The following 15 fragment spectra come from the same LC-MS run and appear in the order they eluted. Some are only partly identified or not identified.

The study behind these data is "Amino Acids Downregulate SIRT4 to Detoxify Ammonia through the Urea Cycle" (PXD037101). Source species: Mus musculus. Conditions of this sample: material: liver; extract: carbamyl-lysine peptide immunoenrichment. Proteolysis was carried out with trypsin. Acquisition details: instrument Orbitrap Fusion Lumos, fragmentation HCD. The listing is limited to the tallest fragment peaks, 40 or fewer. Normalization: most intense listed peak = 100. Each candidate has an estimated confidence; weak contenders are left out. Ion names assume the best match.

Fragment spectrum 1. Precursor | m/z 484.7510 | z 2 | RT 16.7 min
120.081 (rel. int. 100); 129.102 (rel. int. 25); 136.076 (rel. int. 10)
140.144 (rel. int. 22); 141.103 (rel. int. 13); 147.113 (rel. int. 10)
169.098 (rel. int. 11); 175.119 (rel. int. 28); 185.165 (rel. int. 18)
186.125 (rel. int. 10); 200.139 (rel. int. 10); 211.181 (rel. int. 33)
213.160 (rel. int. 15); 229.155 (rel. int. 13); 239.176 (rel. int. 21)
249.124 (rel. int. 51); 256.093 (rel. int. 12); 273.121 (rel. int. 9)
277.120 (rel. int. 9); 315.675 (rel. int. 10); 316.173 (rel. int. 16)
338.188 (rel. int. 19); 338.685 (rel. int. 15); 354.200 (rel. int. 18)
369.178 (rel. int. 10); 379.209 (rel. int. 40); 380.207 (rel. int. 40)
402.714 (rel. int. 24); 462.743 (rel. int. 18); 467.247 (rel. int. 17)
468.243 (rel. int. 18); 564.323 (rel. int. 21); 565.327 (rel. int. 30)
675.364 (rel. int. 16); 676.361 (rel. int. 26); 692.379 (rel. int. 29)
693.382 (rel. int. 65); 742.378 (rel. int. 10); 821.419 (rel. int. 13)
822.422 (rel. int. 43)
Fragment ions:
175.119  y1
379.209  y3
564.323  y4
692.379  y5
821.419  y6
277.120  b2
675.364  y5-NH3
338.188  y5-NH3++
249.124  a2
120.081  Imm-F
Top hit: FEQK(cam)GFR
Est. probability: 0.75

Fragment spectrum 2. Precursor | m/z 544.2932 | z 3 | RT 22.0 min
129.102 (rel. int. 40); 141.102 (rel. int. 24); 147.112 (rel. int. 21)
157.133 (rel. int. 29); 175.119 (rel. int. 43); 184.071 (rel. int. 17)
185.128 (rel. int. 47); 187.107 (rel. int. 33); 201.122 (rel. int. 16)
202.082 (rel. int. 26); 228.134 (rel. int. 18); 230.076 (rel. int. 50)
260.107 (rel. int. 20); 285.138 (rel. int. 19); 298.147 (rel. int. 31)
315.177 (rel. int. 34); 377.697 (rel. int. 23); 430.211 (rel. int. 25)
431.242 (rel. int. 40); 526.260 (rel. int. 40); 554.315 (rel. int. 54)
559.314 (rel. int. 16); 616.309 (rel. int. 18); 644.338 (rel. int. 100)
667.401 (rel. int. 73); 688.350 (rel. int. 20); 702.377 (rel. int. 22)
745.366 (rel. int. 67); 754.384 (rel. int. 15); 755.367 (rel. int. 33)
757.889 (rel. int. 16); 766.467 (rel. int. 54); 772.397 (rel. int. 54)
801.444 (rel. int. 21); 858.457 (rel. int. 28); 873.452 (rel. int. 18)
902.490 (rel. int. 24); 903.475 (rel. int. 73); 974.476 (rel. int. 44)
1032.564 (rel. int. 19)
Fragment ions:
175.119  y1
554.315  y4
667.401  y5
766.467  y6
1032.564  y8
702.377  y11++
228.134  b2
757.889  y12-NH3++
Top hit: VQEEIEHVIGK(cam)HR
Est. probability: 0.65
Also possible: VQEEIEHVIGKH(cam)R (prob. 0.10)
Too few site-determining ions to place the modification firmly.

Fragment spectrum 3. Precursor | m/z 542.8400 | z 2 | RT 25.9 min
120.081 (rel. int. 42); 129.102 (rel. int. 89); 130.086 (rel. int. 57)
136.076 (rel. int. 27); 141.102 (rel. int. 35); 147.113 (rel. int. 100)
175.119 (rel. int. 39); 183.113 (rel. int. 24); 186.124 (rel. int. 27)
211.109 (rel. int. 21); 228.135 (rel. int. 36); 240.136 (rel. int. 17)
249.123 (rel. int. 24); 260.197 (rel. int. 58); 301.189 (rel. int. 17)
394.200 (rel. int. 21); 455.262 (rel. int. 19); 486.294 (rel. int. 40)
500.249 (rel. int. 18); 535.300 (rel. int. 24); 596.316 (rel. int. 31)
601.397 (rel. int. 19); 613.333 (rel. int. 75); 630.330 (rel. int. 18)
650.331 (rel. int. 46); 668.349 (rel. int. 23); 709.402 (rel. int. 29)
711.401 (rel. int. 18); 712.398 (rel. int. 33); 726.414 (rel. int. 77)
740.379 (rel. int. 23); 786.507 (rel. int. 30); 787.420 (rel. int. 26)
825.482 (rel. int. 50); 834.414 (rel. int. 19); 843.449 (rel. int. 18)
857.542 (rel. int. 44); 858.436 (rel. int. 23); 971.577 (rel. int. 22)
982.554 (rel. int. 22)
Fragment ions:
147.113  y1
260.197  y2
601.397  y5
786.507  y6
857.542  y7
971.577  y8
486.294  y8++
228.135  b2
613.333  b5
726.414  b6
825.482  b7
129.102  y1-H2O
130.086  y1-NH3
211.109  b2-NH3
709.402  b6-NH3
500.249  int NAK(cam)E
Top hit: LNAK(cam)EIVLK
Est. probability: 0.75

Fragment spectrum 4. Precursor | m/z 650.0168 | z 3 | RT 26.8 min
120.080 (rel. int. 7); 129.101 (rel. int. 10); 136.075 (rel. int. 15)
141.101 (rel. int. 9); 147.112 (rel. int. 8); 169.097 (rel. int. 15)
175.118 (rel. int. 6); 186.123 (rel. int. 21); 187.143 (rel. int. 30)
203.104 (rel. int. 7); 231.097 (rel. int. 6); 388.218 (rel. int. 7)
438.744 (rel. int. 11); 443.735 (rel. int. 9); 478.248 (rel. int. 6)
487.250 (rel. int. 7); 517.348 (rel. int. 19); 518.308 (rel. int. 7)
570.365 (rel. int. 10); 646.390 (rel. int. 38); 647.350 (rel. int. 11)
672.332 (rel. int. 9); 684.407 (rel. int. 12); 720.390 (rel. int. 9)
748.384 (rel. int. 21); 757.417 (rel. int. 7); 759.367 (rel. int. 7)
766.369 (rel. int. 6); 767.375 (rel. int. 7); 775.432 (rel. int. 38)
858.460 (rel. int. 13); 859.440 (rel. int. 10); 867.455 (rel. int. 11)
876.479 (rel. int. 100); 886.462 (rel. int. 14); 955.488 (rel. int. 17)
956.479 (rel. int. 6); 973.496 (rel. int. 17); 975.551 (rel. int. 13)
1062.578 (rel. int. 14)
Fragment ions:
147.112  y1
517.348  y4
646.390  y5
775.432  y6
388.218  y6++
876.479  y7
438.744  y7++
975.551  y8
1062.578  y9
867.455  y15++
570.365  b5
684.407  b6
886.462  b8
443.735  b8++
973.496  b9
487.250  b9++
129.101  y1-H2O
757.417  y6-H2O
858.460  y7-H2O
859.440  y7-NH3
955.488  b9-H2O
956.479  b9-NH3
478.248  b9-H2O++
187.143  a2
203.104  int TE-CO
231.097  int TE
Top hit: TLK(cam)GLNSDSVTEETLRK
Est. probability: 0.70

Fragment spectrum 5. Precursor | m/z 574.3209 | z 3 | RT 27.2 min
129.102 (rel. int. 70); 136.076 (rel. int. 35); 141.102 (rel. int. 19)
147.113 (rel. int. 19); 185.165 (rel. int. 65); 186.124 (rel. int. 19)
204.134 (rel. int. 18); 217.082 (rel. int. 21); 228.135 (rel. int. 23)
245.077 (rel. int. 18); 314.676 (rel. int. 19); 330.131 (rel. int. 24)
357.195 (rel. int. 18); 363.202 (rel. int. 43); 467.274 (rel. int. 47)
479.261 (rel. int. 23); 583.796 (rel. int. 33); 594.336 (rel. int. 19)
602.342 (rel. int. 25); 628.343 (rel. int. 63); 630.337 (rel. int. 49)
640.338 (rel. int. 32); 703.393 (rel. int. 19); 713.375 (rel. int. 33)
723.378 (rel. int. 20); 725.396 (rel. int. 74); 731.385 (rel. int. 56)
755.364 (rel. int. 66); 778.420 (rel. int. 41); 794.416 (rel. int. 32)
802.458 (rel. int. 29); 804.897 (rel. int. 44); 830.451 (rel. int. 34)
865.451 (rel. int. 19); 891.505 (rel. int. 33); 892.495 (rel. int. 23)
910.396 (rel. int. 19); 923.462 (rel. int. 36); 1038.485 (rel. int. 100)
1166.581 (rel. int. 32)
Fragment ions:
147.113  y1
602.342  y6
731.385  y7
830.451  y8
778.420  b8
891.505  b9
129.102  y1-H2O
713.375  y7-H2O
357.195  y7-H2O++
Top hit: AKDIVPGD(-h2o)IVEIAVGDK
Est. probability: 0.20
Also possible: AKD(-h2o)IVPGDIVEIAVGDK (prob. 0.15)
Too few site-determining ions to place the modification firmly.

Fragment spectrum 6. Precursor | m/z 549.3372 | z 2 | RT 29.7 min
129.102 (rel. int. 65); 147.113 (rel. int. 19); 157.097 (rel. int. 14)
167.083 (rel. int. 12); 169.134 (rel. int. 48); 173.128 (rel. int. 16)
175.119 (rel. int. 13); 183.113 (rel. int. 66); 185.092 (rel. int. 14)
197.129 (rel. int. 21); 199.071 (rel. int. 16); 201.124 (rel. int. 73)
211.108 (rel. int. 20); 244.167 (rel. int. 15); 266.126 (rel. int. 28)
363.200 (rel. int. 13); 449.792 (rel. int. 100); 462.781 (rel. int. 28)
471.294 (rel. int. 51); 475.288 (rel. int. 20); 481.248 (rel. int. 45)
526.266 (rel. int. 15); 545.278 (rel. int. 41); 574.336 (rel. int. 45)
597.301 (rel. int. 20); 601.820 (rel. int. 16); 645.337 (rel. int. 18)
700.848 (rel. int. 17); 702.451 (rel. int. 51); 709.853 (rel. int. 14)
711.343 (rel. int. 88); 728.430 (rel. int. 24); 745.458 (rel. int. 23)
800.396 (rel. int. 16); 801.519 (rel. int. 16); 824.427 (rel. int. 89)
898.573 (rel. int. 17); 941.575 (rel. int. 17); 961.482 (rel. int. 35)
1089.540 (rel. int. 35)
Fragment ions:
147.113  y1
475.288  y4
745.458  y6
941.575  y8
471.294  y8++
157.097  b2
728.430  y6-NH3
462.781  y8-NH3++
129.102  a2
Top hit: GVPVK(carb)VTNIK
Est. probability: 0.30

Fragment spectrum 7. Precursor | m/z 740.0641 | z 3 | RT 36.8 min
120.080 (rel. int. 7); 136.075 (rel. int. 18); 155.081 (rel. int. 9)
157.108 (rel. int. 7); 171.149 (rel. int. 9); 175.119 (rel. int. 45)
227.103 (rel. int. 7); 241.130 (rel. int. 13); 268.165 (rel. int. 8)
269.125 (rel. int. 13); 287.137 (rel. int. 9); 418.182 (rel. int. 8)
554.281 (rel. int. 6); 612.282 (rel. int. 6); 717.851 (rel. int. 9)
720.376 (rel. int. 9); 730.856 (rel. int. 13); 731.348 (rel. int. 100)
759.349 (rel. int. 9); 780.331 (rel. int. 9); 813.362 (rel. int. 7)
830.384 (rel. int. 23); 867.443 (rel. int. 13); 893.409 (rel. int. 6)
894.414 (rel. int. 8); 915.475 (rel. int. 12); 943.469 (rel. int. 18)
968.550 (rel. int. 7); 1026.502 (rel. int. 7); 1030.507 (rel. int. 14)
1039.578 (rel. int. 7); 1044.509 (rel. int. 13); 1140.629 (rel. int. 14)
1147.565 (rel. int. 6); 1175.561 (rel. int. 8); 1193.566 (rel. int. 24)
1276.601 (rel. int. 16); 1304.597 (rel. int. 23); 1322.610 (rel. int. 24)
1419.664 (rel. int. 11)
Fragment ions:
175.119  y1
968.550  y8
1039.578  y9
1140.629  y10
157.108  y1-H2O
171.149  a2
120.080  Imm-F
136.075  Imm-Y
Top hit: VVYEAGVFNVTAGHGK(cam)FIPR
Est. probability: 0.30

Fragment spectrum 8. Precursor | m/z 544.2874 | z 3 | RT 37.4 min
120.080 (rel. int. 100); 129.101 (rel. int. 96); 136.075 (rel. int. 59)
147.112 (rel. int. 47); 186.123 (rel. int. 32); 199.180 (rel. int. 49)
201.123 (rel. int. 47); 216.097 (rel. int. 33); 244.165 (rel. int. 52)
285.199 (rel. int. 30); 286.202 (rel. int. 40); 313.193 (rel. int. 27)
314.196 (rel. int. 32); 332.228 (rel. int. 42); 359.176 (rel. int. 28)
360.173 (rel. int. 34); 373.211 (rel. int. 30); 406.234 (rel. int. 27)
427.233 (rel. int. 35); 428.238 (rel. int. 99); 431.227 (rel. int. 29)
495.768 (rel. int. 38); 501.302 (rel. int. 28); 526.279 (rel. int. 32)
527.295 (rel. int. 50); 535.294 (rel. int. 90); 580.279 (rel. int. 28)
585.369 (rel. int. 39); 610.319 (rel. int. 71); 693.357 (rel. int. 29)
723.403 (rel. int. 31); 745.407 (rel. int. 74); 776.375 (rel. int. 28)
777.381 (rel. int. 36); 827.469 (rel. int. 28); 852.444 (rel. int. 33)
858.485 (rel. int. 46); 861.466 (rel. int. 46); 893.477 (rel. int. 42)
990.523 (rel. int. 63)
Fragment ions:
147.112  y1
332.228  y2
610.319  y4
723.403  y5
852.444  y6
129.101  y1-H2O
120.080  Imm-F
136.075  Imm-Y
Top hit: FKDIFQEIYDK(cam)K
Est. probability: 0.40

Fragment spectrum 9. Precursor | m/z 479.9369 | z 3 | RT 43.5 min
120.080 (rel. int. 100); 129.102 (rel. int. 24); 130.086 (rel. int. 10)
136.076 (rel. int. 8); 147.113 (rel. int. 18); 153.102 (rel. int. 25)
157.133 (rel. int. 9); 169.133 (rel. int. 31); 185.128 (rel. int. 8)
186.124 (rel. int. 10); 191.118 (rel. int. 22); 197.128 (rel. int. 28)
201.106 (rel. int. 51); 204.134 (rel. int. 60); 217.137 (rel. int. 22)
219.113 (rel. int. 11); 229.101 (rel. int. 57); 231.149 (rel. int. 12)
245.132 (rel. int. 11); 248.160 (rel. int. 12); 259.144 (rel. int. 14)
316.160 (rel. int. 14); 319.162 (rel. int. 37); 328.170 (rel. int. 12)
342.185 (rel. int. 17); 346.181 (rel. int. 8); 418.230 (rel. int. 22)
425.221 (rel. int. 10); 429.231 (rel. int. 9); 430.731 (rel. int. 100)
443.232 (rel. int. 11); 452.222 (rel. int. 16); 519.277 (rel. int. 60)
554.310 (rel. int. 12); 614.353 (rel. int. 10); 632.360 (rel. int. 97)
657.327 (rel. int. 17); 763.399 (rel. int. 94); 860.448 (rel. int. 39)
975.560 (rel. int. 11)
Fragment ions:
147.113  y1
248.160  y2
975.560  y8
219.113  b2
129.102  y1-H2O
130.086  y1-NH3
201.106  b2-H2O
191.118  a2
120.080  Imm-F
Top hit: FALMNMK(cam)LALTK
Est. probability: 0.35

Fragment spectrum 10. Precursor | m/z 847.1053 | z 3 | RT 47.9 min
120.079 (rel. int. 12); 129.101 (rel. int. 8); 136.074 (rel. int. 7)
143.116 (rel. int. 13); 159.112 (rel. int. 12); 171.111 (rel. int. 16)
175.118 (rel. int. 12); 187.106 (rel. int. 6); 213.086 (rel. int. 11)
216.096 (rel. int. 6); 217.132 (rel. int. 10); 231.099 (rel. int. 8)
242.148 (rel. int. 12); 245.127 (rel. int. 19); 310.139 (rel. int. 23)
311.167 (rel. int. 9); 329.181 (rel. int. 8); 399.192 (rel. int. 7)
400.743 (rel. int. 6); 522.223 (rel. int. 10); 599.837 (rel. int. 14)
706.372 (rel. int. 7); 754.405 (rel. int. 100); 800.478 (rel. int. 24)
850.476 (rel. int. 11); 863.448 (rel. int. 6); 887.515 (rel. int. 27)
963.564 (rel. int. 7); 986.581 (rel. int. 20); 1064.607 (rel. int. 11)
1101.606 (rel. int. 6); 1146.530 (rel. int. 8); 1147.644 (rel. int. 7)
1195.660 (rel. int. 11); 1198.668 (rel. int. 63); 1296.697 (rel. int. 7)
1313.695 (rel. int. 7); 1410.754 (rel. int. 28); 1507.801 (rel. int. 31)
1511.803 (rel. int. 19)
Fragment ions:
175.118  y1
800.478  y6
400.743  y6++
887.515  y7
986.581  y8
1101.606  y9
1198.668  y10
599.837  y10++
1313.695  y11
1410.754  y12
1507.801  y13
171.111  b2
242.148  b3
329.181  b4
754.405  b8
311.167  b4-H2O
143.116  a2
159.112  int VS-CO
187.106  int VS
213.086  int PD
216.096  int NT
217.132  int PF-CO
245.127  int PF
310.139  int PPD
120.079  Imm-F
Top hit: AVASLNTPFMPPDPDVSPMK(cam)VIR
Est. probability: 0.70

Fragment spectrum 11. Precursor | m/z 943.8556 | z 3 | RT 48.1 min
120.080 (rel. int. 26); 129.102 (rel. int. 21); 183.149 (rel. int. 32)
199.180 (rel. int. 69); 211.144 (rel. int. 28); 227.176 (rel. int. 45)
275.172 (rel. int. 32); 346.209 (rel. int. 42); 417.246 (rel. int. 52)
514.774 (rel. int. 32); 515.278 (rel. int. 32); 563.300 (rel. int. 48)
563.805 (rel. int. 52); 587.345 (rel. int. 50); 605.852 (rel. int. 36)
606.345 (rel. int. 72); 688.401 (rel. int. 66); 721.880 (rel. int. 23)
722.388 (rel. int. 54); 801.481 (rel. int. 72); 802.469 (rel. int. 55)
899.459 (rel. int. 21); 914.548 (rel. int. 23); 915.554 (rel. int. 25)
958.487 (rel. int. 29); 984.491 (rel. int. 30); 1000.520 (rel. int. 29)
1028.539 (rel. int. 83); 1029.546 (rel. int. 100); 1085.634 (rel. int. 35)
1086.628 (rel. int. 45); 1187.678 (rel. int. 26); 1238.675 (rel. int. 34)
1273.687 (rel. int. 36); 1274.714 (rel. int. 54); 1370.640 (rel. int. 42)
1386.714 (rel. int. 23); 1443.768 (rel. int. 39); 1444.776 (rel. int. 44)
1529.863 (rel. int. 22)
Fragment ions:
275.172  y3
346.209  y4
417.246  y5
587.345  y7
688.401  y8
801.481  y9
1085.634  y12
1273.687  y14
227.176  b2
1386.714  b11
1443.768  b12
722.388  b12++
958.487  b17++
129.102  y1-H2O
199.180  a2
120.080  Imm-F
1086.628  y12 isotope
1444.776  b12 isotope
Top hit: ILESDRK(cm)EPLFGISTGNIITGLAAGAK
Est. probability: 0.35

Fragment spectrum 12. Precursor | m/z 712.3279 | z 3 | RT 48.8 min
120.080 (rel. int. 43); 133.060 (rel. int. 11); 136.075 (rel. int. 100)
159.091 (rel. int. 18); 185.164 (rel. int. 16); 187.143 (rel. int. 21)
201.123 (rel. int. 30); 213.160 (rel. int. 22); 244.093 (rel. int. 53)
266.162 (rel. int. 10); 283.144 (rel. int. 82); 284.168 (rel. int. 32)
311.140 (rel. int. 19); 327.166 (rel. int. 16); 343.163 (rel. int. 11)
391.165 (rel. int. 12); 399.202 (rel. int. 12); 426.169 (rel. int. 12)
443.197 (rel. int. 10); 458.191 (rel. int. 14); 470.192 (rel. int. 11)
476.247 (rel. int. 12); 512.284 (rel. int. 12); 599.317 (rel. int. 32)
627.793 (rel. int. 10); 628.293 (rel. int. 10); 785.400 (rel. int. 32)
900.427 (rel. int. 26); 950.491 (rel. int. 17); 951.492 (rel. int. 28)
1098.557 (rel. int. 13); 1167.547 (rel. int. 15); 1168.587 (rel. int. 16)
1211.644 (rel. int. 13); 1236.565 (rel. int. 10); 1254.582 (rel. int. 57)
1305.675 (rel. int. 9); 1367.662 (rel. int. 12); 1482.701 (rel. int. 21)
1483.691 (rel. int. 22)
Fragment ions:
399.202  y3
512.284  y4
599.317  y5
785.400  y6
900.427  y7
1167.547  y10
1254.582  y11
627.793  y11++
1367.662  y12
1482.701  y13
311.140  b2
426.169  b3
266.162  y2-H2O
1236.565  y11-H2O
283.144  a2
201.123  int IS
244.093  int DQ
343.163  int DQV
391.165  int FDQ
458.191  int DQVD
120.080  Imm-F
136.075  Imm-Y
159.091  Imm-W
628.293  y11++ isotope
Top hit: YFDQVDISN(-nh3)GLDWSLDHK
Est. probability: 0.70

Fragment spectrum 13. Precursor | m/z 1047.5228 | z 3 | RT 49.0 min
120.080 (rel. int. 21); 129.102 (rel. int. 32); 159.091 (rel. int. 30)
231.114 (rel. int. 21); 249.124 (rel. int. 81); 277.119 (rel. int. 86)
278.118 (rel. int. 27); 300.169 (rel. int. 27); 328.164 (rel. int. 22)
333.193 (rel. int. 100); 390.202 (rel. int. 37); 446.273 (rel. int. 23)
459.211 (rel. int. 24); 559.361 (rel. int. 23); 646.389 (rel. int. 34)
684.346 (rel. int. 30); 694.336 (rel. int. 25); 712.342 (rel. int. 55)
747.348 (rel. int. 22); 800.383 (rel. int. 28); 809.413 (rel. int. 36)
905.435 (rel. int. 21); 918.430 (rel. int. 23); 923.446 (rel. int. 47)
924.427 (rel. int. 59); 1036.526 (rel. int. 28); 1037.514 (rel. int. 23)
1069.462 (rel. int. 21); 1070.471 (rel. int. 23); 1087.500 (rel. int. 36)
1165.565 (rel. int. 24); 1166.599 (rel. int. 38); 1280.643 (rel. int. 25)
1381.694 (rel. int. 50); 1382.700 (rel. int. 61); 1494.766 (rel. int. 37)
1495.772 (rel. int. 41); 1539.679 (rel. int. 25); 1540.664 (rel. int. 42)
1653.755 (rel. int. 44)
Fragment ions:
333.193  y2
446.273  y3
559.361  y4
646.389  y5
1280.643  y10
1381.694  y11
1494.766  y12
277.119  b2
390.202  b3
712.342  b6
924.427  b8
1087.500  b9
1165.565  b20++
129.102  y1-H2O
694.336  b6-H2O
1069.462  b9-H2O
1070.471  b9-NH3
249.124  a2
684.346  a6
300.169  int IW
459.211  int ITDE
120.080  Imm-F
159.091  Imm-W
1382.700  y11 isotope
1495.772  y12 isotope
Top hit: EFIANHPDYKQDSVITDEINYSLIWK as its M+2 isotope
Est. probability: 0.98
Elemental formula: C144H212N34O45
Share of listed intensity explained: 69%
Order not fixed by the main ion series: E1-F2, A4-H6, P7-D8, K10-V14, D17-N20, W25-K26

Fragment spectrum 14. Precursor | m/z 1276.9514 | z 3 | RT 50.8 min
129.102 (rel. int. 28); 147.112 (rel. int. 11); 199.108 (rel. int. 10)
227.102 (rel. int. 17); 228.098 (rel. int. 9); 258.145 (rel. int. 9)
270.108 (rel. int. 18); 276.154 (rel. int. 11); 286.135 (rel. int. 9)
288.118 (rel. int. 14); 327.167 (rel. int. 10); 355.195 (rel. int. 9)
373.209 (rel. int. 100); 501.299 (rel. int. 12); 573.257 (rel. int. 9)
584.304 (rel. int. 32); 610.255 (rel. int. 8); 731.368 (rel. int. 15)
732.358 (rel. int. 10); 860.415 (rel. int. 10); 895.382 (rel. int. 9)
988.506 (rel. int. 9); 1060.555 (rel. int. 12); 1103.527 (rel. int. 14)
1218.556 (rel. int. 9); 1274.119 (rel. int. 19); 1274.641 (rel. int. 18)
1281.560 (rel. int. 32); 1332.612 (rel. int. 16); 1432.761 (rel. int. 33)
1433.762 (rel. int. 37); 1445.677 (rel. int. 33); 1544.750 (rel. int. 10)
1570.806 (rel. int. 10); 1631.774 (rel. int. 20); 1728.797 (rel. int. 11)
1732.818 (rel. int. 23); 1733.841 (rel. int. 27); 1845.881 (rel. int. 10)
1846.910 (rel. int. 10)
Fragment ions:
147.112  y1
276.154  y2
373.209  y3
501.299  y4
1432.761  y12
288.118  b3
573.257  b6
1281.560  b12
129.102  y1-H2O
258.145  y2-H2O
355.195  y3-H2O
270.108  b3-H2O
895.382  b18-H2O++
1433.762  y12 isotope
Top hit: ASEVGEVDLEHDPSLGGDYMGVHPMGLFWSLKPEK as its M+2 isotope
Est. probability: 0.60

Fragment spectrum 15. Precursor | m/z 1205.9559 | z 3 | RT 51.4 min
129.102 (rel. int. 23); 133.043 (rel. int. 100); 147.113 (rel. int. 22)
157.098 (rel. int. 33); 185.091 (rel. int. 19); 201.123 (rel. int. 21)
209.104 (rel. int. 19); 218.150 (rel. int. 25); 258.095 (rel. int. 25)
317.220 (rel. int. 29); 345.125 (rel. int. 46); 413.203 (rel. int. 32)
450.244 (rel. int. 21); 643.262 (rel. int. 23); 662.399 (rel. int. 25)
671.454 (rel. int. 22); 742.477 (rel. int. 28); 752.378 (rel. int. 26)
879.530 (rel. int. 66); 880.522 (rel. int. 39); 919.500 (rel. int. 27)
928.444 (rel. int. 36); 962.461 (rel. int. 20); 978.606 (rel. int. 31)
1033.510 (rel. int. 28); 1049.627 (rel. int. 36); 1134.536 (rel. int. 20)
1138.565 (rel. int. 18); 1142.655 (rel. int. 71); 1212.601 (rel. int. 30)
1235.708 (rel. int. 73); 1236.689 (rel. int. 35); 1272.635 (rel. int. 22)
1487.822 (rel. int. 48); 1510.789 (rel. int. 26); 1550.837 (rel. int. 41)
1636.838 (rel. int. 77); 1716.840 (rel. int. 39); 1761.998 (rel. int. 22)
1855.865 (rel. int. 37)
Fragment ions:
147.113  y1
218.150  y2
317.220  y3
671.454  y6
742.477  y7
879.530  y8
978.606  y9
1049.627  y10
1235.708  y11
185.091  b2
345.125  b3
643.262  b6
129.102  y1-H2O
201.123  y2-NH3
157.098  a2
413.203  int PISD
450.244  int HALQ
133.043  Imm-C(cam)
Top hit: SPC(cam)PSNPIQRPAYQGSNPISDIWAVHALQIVAK as its M+1 isotope
Est. probability: 0.60
Also possible: SPC(cam)PSNPIQRPAYQGSN(deam)PISDIWAVHALQIVAK (prob. 0.10); SPC(cam)PSN(deam)PIQRPAYQGSNPISDIWAVHALQIVAK (prob. 0.10)
The extra dalton could be deamidation or an isotope peak.